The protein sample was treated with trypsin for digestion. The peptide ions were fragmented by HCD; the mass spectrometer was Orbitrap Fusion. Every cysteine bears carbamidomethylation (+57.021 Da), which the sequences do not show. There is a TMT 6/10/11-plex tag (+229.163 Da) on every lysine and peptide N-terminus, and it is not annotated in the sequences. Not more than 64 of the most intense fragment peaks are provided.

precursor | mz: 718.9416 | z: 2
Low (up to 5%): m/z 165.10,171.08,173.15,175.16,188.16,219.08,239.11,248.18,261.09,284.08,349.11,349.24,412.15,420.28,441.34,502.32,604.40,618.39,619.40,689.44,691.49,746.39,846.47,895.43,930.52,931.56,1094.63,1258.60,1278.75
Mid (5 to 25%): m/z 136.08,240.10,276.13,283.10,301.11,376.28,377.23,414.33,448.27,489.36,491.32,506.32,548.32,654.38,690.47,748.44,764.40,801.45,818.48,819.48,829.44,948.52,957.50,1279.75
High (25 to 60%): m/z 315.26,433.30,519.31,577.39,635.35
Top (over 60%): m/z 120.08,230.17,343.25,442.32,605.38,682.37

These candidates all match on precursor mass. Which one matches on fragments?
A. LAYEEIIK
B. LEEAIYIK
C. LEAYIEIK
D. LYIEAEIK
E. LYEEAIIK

The answer is D. Matched b and y ions: 5 for A, 5 for B, 7 for C, 12 for D and 9 for E.

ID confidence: 99%
Ions assigned: imm. Y = 136.08 | cleaved tag = 230.17 | a1 = 315.26 | b1 = 343.25 | y1 = 376.28 | y2 = 489.36 | b2 = 506.32 | b3 = 619.40 | y4 = 689.44 | b4 = 748.44 | y5-NH3 = 801.45 | y5 = 818.48 | b5 = 819.48 | b6-H2O = 930.52 | y6 = 931.56 | b6 = 948.52 | y7 = 1094.63